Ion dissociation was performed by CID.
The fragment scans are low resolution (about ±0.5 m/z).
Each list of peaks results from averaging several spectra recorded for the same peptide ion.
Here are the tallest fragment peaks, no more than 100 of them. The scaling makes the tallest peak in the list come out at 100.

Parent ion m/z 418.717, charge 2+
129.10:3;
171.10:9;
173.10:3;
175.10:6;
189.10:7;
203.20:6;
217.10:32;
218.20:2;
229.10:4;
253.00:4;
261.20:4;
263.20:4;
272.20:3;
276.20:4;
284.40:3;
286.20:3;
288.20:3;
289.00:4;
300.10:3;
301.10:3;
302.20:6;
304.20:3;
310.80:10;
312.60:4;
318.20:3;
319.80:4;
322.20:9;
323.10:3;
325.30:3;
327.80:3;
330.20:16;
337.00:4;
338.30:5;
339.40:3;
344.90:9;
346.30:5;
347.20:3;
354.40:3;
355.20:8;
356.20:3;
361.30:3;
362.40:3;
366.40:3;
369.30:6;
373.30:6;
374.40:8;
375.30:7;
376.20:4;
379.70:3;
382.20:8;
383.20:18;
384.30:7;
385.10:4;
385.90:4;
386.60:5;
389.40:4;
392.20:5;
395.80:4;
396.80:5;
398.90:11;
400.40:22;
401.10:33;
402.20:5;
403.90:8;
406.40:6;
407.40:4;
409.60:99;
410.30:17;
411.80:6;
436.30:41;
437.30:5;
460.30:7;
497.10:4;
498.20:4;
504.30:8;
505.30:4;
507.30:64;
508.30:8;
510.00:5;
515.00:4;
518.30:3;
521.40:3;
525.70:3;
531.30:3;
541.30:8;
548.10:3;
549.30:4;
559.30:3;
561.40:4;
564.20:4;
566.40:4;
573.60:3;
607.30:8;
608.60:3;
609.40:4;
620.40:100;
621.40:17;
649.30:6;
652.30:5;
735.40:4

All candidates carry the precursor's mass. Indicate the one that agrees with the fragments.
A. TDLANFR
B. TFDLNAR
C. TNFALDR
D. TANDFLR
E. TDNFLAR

Answer: A

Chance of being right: 99%
Matched peaks: 175.10 y1, 189.10 a2, 217.10 b2, 302.20 a3, 310.80 y5^2, 322.20 y2, 330.20 b3, 383.20 b4-H2O, 401.10 b4, 402.20 b4+i, 409.60 p-H2O^2, 436.30 y3, 437.30 y3+i, 507.30 y4, 508.30 y4+i, 620.40 y5, 621.40 y5+i, 735.40 y6